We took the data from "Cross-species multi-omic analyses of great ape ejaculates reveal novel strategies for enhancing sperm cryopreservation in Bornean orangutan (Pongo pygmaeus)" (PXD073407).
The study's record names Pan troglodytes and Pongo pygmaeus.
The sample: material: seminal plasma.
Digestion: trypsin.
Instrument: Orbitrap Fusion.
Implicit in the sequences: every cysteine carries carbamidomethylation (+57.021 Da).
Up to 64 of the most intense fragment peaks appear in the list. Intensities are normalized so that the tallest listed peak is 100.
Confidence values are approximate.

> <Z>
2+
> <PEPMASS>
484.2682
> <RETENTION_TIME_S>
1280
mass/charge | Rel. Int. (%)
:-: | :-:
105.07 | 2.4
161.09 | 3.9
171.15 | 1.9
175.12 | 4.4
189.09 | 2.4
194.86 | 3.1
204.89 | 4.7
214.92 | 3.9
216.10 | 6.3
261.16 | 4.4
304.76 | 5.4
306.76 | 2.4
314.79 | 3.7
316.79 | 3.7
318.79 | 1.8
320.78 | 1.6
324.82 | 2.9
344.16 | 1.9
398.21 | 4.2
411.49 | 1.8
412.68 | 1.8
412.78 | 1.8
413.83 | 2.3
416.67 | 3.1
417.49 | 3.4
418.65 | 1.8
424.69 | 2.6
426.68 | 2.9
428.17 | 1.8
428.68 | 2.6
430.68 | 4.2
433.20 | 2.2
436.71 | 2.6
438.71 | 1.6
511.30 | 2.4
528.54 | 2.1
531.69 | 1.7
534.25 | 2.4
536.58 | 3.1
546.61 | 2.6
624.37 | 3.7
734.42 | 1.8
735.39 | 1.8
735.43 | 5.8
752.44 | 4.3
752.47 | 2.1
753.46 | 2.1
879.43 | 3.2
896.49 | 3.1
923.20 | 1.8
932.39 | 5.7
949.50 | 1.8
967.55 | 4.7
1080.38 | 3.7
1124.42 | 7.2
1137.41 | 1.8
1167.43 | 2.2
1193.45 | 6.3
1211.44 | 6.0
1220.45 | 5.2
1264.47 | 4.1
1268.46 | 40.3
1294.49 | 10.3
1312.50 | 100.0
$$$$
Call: SQQLLHNK
Probability: 0.70
Close rivals: nothing close
Neutral mass: 966.522 Da
Labelled peaks: {"216.10": "b2", "735.43": "y6-NH3", "261.16": "y2", "752.44": "y6", "398.21": "y3", "624.37": "y5", "511.30": "y4", "344.16": "b3"}